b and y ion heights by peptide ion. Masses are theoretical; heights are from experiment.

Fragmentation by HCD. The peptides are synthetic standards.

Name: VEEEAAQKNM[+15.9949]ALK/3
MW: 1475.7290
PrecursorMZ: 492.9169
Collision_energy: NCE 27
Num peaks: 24
147.113 4 y1
229.118 28 b2
260.197 2 y2
331.234 1 y3
358.161 2 b3
360.707 1 y6 2+
424.737 1 y7 2+
460.255 4 y8 2+
478.269 1 y4
495.774 11 y9 2+
500.241 1 b9 2+
558.241 1 b5
560.295 13 y10 2+
573.758 1 b10 2+
592.312 4 y5
609.277 1 b11 2+
624.816 100 y11 2+
629.278 1 b6
689.338 87 y12 2+
720.407 4 y6
848.466 3 y7
919.503 3 y8
990.540 2 y9
1119.583 1 y10

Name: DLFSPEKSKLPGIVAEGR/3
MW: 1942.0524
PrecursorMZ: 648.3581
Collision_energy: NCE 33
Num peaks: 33
175.119 9 y1
229.118 42 b2
232.140 18 y2
266.148 1 y5 2+
361.183 7 y3
376.187 21 b3
399.727 78 y8 2+
432.220 30 y4
456.269 6 y9 2+
463.219 7 b4
516.772 1 b9 2+
520.317 1 y10 2+
531.289 46 y5
563.833 1 y11 2+
573.314 10 b10 2+
621.840 1 b11 2+
627.880 10 y12 2+
644.373 14 y6
650.351 1 b12 2+
689.314 1 b6
692.401 4 y13 2+
701.394 33 y7
706.893 1 b13 2+
740.928 31 y14 2+
784.444 22 y15 2+
798.447 100 y8
857.978 19 y16 2+
904.441 4 b8
911.531 11 y9
1032.536 10 b9
1039.626 3 y10
1126.658 6 y11
1145.620 8 b10

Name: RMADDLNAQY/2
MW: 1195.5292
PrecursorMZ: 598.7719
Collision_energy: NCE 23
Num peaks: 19
182.081 30 y1
288.149 2 b2
295.124 1 b5 2+
310.140 30 y2
351.666 12 b6 2+
359.186 4 b3
381.177 8 y3
408.687 45 b7 2+
444.206 84 b8 2+
474.213 7 b4
495.220 2 y4
508.235 13 b9 2+
589.240 35 b5
608.304 1 y5
702.324 57 b6
816.367 100 b7
838.358 1 y7
887.404 85 b8
1015.463 45 b9

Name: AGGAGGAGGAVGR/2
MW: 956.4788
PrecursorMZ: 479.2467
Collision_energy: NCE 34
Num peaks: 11
129.066 10 b2
175.119 19 y1
186.087 55 b3
257.124 9 b4
371.167 6 b6
402.246 8 y4
459.267 11 y5
516.289 60 y6
587.326 15 y7
644.347 42 y8
701.369 100 y9

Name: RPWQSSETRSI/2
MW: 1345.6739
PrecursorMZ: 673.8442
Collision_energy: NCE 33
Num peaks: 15
132.102 9 y1
219.134 22 y2
476.283 100 y4
564.781 46 b9 2+
568.299 9 b4
595.794 16 y10 2+
608.297 45 b10 2+
655.331 8 b5
742.363 10 b6
779.389 12 y7
871.406 95 b7
907.448 16 y8
972.453 22 b8
1093.527 19 y9
1190.580 63 y10